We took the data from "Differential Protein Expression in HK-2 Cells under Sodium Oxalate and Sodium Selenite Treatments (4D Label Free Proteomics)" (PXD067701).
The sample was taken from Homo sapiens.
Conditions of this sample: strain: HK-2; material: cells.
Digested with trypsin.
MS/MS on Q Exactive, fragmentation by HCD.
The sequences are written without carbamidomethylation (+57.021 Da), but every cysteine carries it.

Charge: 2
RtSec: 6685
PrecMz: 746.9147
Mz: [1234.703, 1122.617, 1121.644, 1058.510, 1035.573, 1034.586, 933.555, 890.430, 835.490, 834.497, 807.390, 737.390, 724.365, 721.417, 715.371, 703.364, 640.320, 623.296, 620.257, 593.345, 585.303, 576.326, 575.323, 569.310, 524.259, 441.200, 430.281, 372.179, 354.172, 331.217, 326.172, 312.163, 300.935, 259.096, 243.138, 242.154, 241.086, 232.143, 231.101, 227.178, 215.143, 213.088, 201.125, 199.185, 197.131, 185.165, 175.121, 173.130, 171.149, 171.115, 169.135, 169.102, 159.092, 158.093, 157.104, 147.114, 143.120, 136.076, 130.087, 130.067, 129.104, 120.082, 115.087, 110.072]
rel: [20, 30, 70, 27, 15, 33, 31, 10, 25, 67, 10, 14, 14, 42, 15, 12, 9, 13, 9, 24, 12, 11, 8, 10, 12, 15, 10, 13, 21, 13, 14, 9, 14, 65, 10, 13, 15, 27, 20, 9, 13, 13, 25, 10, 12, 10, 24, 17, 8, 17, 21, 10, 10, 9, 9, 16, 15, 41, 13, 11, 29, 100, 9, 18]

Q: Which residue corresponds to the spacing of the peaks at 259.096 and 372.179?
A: Gap 113.083: leucine or isoleucine (L/I), residue mass 113.084.

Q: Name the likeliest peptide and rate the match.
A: EEISTVLQYVVGR
Estimated probability: 0.99

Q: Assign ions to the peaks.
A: immonium Y (136.08) | y1-17 (158.09) | y1 (175.12) | a2 (231.10) | y2 (232.14) | b2-18 (241.09) | b2 (259.10) | y3 (331.22) | b3-18 (354.17) | b3 (372.18) | y4 (430.28) | b4-18 (441.20) | y5-17 (576.33) | y5 (593.35) | y6 (721.42) | y7 (834.50) | y8 (933.56) | y9 (1034.59) | y10 (1121.64) | y11 (1234.70)

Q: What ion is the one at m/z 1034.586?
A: The ion at m/z 1034.586 is y9, corresponding to the last 9 residues (TVLQYVVGR), charge 1+.

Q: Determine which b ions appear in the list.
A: b2 and b3.

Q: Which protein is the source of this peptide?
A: Nuclear pore complex protein Nup205 (NUP205, Q92621), residues 1257 to 1269.

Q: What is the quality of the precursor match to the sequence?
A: Taking 746.9039 as the calculated m/z, the error equals +14.4 ppm.